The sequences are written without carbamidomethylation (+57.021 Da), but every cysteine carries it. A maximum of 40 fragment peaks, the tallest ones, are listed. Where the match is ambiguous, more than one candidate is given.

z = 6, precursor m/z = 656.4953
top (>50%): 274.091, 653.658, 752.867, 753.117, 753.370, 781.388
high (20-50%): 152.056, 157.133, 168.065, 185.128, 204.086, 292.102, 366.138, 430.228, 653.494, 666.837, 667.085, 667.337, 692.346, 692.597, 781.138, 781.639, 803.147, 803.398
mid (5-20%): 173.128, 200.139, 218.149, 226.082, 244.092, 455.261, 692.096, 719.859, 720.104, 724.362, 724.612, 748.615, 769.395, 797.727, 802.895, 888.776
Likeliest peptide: LAGIENQSLDQTPQSHSSEQIQAIKEEEEEKGKPR
Certainty: 60%
Neutral mass: 3932.928 Da
Annotation:
* 653.658 = prec-NH3^6
* 653.494 = prec-H2O^6
* 157.133 = a2
* 185.128 = b2
* 888.776 = y23^3

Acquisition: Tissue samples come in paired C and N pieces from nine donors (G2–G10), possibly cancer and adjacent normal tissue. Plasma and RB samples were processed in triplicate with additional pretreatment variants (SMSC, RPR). The proteins underwent trypsin digestion. Ion dissociation was performed by HCD.